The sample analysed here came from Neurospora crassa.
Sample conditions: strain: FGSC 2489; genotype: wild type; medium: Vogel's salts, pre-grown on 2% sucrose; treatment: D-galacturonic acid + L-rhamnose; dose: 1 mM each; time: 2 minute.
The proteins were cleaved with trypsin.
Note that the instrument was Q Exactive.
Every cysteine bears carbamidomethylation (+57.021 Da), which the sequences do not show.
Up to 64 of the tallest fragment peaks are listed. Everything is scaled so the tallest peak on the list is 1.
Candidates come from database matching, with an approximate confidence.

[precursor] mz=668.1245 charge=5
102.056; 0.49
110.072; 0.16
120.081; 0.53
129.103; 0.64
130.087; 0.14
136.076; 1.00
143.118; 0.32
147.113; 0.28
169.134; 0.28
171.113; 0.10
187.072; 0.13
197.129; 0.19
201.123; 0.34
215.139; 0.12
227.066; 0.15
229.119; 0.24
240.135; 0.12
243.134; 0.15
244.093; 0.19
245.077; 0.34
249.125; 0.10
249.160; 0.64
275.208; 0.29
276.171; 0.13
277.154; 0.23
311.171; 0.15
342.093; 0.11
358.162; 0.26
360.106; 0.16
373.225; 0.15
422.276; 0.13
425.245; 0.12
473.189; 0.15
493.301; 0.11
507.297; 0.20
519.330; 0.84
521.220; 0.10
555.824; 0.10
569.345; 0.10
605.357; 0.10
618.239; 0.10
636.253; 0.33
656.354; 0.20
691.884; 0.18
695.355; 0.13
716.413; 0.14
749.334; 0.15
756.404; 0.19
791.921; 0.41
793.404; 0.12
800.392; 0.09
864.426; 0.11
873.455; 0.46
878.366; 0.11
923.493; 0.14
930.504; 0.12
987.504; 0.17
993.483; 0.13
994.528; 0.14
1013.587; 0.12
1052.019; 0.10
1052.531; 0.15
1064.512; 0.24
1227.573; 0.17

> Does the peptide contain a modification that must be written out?
No, none.

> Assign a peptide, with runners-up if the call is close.
YIEDDLEADGLEDLYAEAHAAIREDPFKK, 99%

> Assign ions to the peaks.
Y immonium (136.076), y4 (519.330), y1-H2O (129.103), a2 (249.160), F immonium (120.081), E immonium (102.056), y15 2+ (873.455), y14 2+ (791.921), internal ED (245.077), internal DL-CO (201.123), b5 (636.253), internal GL-CO (143.118), y2 (275.208), y1 (147.113), internal IED (358.162), internal DL (229.119), b2 (277.154), y11 2+ (656.354), internal ADG (244.093), y13 2+ (756.404), y12 2+ (691.884), y17 2+ (987.504), internal EDD (360.106), H immonium (110.072), b6 (749.334), internal IE (243.134), internal PFK (373.225), internal IEDD (473.189), internal ED-H2O (227.066), y1-NH3 (130.087), y3 (422.276), internal AD (187.072), internal FK (276.171), internal IE-CO (215.139), internal EDD-H2O (342.093), b7 (878.366), internal GL (171.113), b4 (521.220), y18 2+ (1052.019), b5-H2O (618.239)

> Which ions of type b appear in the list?
b2, b4, b5, b6 and b7.

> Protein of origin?
Large ribosomal subunit protein uL18 (rpl-5, O59953), residues 229 to 257.

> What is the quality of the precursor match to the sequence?
Calculation gives m/z 668.1240, hence an error of +0.8 ppm.

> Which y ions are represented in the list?
y1, y2, y3, y4, y11, y12, y13, y14, y15, y17 and y18.